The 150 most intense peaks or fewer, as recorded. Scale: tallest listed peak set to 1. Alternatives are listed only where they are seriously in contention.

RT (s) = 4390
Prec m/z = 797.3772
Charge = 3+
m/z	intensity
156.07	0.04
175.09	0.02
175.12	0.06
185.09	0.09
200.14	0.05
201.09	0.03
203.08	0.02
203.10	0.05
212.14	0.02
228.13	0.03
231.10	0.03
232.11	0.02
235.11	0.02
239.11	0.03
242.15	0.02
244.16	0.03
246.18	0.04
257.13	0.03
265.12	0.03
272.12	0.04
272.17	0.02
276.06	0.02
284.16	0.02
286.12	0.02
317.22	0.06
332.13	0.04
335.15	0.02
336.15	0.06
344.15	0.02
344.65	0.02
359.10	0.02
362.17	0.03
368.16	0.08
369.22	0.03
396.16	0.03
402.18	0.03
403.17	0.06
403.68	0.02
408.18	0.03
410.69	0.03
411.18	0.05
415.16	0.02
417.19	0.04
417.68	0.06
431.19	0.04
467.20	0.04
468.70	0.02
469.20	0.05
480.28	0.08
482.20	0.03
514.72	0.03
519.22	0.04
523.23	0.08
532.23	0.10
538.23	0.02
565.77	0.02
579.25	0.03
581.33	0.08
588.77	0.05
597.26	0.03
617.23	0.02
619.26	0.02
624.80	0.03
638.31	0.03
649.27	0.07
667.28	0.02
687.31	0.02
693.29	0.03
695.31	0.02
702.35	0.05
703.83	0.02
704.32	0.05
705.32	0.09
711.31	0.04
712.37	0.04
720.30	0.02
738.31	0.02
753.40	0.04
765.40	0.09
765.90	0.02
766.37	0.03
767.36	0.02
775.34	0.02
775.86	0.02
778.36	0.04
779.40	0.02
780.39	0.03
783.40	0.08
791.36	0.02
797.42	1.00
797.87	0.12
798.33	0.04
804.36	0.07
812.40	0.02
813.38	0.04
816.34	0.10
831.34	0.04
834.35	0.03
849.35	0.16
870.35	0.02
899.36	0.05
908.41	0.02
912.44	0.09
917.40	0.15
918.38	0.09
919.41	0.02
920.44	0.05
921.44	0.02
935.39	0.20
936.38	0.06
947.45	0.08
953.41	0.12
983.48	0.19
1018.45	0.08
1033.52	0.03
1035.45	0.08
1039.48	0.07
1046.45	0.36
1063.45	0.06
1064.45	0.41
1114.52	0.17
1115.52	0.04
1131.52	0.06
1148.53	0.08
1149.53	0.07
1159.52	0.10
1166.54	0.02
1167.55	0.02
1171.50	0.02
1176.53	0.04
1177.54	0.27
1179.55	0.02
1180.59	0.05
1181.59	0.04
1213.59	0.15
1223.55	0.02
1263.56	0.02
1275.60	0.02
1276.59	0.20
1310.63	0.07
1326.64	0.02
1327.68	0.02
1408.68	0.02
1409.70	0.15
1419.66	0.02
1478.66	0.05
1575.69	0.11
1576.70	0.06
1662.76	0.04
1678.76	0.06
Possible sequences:
#1 TEHTQN[Deamidated]HSQIVMAEAMTYAVK: 0.45
Assigned peaks:
175.09	internal-MA-CO
201.09	internal-AE
203.08	internal-MA
203.10	a2
231.10	b2
235.11	b4^2
239.11	internal-HT
242.15	internal-QI
246.18	y2
265.12	internal-TY
272.12	internal-AEA
317.22	y3
336.15	internal-TYA
368.16	b3
396.16	internal-MTY
403.17	internal-MAEA
467.20	internal-AMTY
468.70	b8^2
469.20	b4
480.28	y4
482.20	internal-HTQN[Deamidated]
579.25	b5-H2O
581.33	y5
597.26	b5
695.31	b12-H2O^2
704.32	b12^2
712.37	y6
765.40	y7-H2O
766.37	y7-NH3
783.40	y7
791.36	p-H2O^3
804.36	b14^2
831.34	b7-H2O
849.35	b7
912.44	y8
918.38	b8-H2O
936.38	b8
983.48	y9
1046.45	b9-H2O
1064.45	b9
1114.52	y10
1115.52	y10 13C
1149.53	a10
1159.52	b10-H2O
1177.54	b10
1213.59	y11
1276.59	b11
1478.66	b13
1678.76	b15

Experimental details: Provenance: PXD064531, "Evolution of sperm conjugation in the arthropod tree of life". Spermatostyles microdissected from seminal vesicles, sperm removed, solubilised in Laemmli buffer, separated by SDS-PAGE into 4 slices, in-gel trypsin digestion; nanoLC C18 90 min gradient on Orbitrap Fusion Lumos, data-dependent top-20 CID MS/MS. Sample details: organism: Cuerna striata; material: spermatostyles (pooled from several males); extract: SDS-PAGE gel slice, in-gel tryptic digest; fraction: gel slice 2. Peptides were generated by digestion with trypsin. Run on Orbitrap Fusion Lumos.